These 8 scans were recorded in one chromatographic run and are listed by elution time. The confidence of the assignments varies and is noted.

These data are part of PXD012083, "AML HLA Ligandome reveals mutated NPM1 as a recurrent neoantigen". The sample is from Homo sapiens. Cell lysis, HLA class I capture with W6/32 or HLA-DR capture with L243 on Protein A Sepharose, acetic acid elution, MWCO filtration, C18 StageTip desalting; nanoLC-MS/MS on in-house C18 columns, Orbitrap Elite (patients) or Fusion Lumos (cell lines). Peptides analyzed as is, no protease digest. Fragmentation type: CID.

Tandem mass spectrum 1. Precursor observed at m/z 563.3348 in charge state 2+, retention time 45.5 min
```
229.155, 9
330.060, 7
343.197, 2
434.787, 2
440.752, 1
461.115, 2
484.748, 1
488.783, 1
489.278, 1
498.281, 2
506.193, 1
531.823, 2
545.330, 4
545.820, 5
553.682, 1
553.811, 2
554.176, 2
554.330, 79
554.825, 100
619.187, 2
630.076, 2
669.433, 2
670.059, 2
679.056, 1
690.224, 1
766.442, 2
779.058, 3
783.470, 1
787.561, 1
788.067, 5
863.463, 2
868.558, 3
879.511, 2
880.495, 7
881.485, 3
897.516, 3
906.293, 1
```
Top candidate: QEAKKVVNPL
Reliability: fairly confident, 90%
Formula: C50H88N14O15; Explained intensity: 80%; Source protein: Large ribosomal subunit protein eL8 (RPL7A, P62424); Observed mass: 1124.655 Da
Peak labels: 229.155 = y2 | 343.197 = y3 | 434.787 = y8++ | 440.752 = b8-NH3++ | 488.783 = b9-H2O++ | 489.278 = b9-NH3++ | 554.330 = prec-H2O++ | 554.825 = prec-NH3++ | 669.433 = y6 | 766.442 = b7-NH3 | 783.470 = b7 | 868.558 = y8 | 879.511 = b8-H2O | 880.495 = b8-NH3 | 897.516 = b8

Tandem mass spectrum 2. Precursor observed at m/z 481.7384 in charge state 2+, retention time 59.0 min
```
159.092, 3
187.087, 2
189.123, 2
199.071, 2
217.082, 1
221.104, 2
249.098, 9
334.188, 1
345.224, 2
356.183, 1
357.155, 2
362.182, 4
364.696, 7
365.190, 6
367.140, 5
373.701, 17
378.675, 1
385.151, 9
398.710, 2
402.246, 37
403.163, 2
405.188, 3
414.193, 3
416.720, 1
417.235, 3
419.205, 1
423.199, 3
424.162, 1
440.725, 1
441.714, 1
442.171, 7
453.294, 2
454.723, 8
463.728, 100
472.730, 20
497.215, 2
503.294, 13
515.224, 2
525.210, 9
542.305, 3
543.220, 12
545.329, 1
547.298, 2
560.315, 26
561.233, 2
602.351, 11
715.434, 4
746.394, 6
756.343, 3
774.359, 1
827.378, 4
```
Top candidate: ESWGTGRAV
Reliability: confident, 99%
Formula: C41H63N13O14; Explained intensity: 51%; Source protein: Large ribosomal subunit protein uL4 (RPL4, P36578); Observed mass: 961.462 Da
Peak labels: 159.092 = Imm-W | 189.123 = y2 | 199.071 = b2-H2O | 217.082 = b2 | 345.224 = y3 | 364.696 = y7-H2O++ | 365.190 = y7-NH3++ | 373.701 = y7++ | 378.675 = b7-H2O++ | 385.151 = b3-H2O | 402.246 = y4 | 403.163 = b3 | 414.193 = b8-H2O++ | 423.199 = b8++ | 442.171 = b4-H2O | 472.730 = prec-H2O++ | 503.294 = y5 | 542.305 = y6-H2O | 543.220 = b5-H2O | 560.315 = y6 | 561.233 = b5 | 746.394 = y7 | 756.343 = b7-H2O | 774.359 = b7 | 827.378 = b8-H2O

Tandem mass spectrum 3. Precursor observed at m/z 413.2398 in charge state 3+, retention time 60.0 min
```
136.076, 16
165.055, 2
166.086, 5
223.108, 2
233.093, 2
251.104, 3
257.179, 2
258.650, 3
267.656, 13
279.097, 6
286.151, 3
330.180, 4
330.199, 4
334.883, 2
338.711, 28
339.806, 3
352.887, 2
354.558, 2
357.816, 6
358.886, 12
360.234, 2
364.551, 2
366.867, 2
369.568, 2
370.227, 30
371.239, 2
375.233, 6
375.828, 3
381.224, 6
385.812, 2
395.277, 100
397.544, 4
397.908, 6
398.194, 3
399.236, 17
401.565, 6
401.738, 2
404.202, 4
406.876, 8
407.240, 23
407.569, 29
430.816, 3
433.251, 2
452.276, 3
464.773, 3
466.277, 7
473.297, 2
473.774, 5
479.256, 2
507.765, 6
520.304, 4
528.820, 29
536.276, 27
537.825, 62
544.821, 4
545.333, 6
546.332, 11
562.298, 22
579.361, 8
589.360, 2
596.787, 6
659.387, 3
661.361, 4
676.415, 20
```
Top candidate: ERLYPLRKY
Reliability: confident, 99%
Formula: C58H92N16O14; Explained intensity: 41%; Source protein: Large ribosomal subunit protein uL29 (RPL35, P42766); Observed mass: 1236.698 Da
Peak labels: 136.076 = Imm-Y | 286.151 = b2 | 330.180 = b5++ | 330.199 = y5-NH3++ | 338.711 = y5++ | 370.227 = y8+++ | 371.239 = a3 | 381.224 = b3-H2O | 399.236 = b3 | 407.240 = prec-H2O+++ | 407.569 = prec-NH3+++ | 464.773 = b7++ | 466.277 = y3 | 520.304 = b8-NH3++ | 528.820 = b8++ | 562.298 = b4 | 579.361 = y4 | 659.387 = y5-NH3 | 676.415 = y5

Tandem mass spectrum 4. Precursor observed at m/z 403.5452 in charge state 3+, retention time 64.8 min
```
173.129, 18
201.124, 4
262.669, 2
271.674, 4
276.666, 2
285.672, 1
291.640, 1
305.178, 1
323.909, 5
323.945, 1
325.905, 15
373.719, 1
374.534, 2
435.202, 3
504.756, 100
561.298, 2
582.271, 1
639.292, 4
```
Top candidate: LSHPM[Oxidation]QGPGLR
Reliability: tentative, 60%
Observed mass: 1207.614 Da
Peak labels: 173.129 = a2 | 201.124 = b2 | 291.640 = b5++ | 504.756 = y9++ | 582.271 = b5

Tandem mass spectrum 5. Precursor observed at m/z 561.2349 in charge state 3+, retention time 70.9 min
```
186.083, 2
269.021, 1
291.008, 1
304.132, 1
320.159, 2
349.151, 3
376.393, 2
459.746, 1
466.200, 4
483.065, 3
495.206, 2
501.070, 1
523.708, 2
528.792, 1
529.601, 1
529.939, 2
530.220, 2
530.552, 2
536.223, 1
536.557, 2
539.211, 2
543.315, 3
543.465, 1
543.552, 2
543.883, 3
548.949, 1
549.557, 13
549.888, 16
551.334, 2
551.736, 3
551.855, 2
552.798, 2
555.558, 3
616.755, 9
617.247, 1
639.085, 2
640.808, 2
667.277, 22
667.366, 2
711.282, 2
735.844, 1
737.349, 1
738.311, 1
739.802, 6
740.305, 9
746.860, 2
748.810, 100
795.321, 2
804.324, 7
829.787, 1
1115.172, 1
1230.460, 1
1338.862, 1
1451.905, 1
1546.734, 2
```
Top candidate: GQYTWDMAKHGTDDG
Reliability: fairly confident, 90%
Formula: C71H100N20O26S; Explained intensity: 63%; Source protein: Fibrinogen beta chain (FGB, P02675); Observed mass: 1680.683 Da
Peak labels: 349.151 = b3 | 466.200 = y9++ | 523.708 = y10++ | 555.558 = prec-NH3+++ | 616.755 = y11++ | 667.277 = y12++ | 739.802 = y13-H2O++ | 740.305 = y13-H2O++ isotope | 748.810 = y13++ | 795.321 = b14-NH3++ | 804.324 = y14-NH3++

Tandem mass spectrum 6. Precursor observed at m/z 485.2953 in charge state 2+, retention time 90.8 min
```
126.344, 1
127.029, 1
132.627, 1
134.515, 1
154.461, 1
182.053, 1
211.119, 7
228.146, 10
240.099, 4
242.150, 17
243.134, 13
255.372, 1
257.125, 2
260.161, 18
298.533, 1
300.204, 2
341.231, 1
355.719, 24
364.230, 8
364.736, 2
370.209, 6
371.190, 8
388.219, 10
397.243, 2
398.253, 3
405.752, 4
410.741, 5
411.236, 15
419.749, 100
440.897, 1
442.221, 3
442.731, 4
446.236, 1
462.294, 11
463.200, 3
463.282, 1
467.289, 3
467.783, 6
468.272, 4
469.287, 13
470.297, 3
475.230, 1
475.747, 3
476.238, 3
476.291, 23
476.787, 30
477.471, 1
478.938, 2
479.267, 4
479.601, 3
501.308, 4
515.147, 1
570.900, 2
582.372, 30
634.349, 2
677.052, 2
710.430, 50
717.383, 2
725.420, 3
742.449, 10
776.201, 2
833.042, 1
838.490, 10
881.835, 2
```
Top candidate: ARLGALQQL
Reliability: fairly confident, 95%
Formula: C42H76N14O12; Explained intensity: 79%; Source protein: V-type proton ATPase 116 kDa subunit a 3 (TCIRG1, Q13488); Observed mass: 968.576 Da
Peak labels: 211.119 = b2-NH3 | 228.146 = b2 | 242.150 = y2-H2O | 243.134 = y2-NH3 | 257.125 = int(QQ) | 260.161 = y2 | 341.231 = b3 | 355.719 = b7++ | 370.209 = y3-H2O | 371.190 = y3-NH3 | 388.219 = y3 | 398.253 = b4 | 410.741 = b8-H2O++ | 411.236 = b8-NH3++ | 419.749 = b8++ | 469.287 = b5 | 476.291 = prec-H2O++ | 476.787 = prec-NH3++ | 501.308 = y4 | 582.372 = b6 | 710.430 = b7 | 725.420 = y7-NH3 | 742.449 = y7 | 838.490 = b8

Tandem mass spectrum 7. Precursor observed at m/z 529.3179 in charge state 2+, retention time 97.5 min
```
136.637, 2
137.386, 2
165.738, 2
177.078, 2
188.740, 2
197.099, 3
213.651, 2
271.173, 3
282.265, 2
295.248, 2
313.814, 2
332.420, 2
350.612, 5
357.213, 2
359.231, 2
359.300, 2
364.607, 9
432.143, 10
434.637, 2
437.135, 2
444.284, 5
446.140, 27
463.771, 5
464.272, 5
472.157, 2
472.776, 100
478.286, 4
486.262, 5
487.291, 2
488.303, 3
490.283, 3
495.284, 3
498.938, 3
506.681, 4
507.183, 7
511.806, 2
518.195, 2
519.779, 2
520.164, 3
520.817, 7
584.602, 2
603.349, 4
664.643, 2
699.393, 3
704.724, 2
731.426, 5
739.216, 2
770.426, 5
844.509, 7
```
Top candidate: GRLQLMARL
Reliability: fairly confident, 90%
Formula: C45H84N16O11S; Explained intensity: 13%; Source protein: RNA-binding protein 39 (RBM39, Q14498); Observed mass: 1056.621 Da
Peak labels: 271.173 = y2-NH3 | 463.771 = b8++ | 464.272 = b8++ isotope | 490.283 = y4 | 699.393 = b6 | 731.426 = y6 | 770.426 = b7 | 844.509 = y7

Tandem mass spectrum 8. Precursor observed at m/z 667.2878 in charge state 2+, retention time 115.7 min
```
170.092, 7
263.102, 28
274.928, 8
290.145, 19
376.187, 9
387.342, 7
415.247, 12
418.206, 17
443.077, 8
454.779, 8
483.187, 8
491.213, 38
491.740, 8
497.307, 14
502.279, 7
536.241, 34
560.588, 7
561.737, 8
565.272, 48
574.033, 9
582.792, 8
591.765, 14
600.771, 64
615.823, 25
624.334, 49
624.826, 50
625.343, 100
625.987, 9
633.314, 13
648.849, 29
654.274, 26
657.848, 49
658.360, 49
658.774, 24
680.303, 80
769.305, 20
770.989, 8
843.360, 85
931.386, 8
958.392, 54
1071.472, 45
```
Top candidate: FDLDYDFQRD
Reliability: confident, 99%
Formula: C60H80N14O21; Explained intensity: 54%; Source protein: Heterogeneous nuclear ribonucleoproteins C1/C2 (HNRNPC, P07910); Observed mass: 1332.561 Da
Peak labels: 263.102 = b2 | 290.145 = y2 | 376.187 = b3 | 418.206 = y3 | 491.213 = b4 | 536.241 = y8++ | 565.272 = y4 | 591.765 = b9-H2O++ | 600.771 = b9++ | 654.274 = b5 | 658.774 = prec-NH3++ | 680.303 = y5 | 769.305 = b6 | 843.360 = y6 | 958.392 = y7 | 1071.472 = y8